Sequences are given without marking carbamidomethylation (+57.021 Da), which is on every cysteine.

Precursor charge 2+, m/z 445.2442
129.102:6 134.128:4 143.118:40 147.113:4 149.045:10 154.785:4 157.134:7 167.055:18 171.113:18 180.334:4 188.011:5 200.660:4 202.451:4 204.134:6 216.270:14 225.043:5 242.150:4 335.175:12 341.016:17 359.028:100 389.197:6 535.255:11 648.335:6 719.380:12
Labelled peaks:
* 147.11 = y_1+
* 204.13 = y_2+
* 335.18 = y_3+
* 535.26 = y_5+
* 648.34 = y_6+
* 719.38 = y_7+
* 171.11 = b_2+
* 242.15 = b_3+
* 129.10 = y_1-H2O+
* 143.12 = a_2+
ID: AVAIAEMGK (0.99)
Theoretical neutral mass: 888.4739 Da; Share of listed intensity explained: 37%; Protein: T-complex protein 1, zeta subunit (H312_01497, A0A059F1E3); Residues: 262-270; Taxon: Anncaliia algerae

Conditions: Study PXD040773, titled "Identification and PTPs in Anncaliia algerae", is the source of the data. The origin of the sample is Anncaliia algerae. Spores germinated 2 h at 20 °C; polar tubes sonicated and purified by centrifugation; proteins extracted (total SDS/DTT, SDS, or sequential SDS then DTT), trypsin digested; nano-LC C18, Q Exactive HF-X, data-dependent acquisition, Mascot search. Sample conditions: material: purified polar tubes from germinated spores; extract: sequential extract: 2.5% SDS, then 2.5% SDS with 100 mM DTT. Enzymatic digestion was performed using trypsin. Dissociation method: HCD.